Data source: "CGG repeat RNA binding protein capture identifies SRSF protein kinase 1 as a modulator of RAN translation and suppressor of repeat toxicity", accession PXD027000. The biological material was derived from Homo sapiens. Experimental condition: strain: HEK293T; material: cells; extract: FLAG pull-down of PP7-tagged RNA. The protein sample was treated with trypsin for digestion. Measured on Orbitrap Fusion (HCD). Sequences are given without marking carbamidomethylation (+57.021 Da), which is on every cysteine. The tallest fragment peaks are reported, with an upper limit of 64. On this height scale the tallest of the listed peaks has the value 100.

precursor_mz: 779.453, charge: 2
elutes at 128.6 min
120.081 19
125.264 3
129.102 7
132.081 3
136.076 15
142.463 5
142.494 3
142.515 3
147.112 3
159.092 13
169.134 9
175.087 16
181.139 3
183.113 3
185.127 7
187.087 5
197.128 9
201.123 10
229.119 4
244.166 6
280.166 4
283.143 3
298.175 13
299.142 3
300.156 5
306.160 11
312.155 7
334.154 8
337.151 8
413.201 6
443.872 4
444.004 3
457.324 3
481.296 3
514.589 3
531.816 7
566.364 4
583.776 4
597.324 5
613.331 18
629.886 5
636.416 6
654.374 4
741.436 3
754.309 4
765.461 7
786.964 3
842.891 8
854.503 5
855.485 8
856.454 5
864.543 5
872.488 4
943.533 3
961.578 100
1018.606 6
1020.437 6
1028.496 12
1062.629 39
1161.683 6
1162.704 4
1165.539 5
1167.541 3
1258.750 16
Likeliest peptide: LADPVTPVETILQR[Label:13C(6)], 0.99
Formula: C63[13C]6H118N18O22 | Explained intensity: 45% | Cleavages seen: 8 of 13 | Source protein: Guanine nucleotide-binding protein-like 3-like protein (GNL3L, Q9NVN8) | Organism: Homo sapiens
Annotated peaks: 181.139 (y1) | 636.416 (y5) | 765.461 (y6) | 961.578 (y8) | 481.296 (y8++) | 1062.629 (y9) | 531.816 (y9++) | 1161.683 (y10) | 1258.750 (y11) | 629.886 (y11++) | 185.127 (b2) | 300.156 (b3) | 597.324 (b6) | 280.166 (internal PVT-H2O) | 298.175 (internal PVT) | 312.155 (internal DPV) | 413.201 (internal DPVT)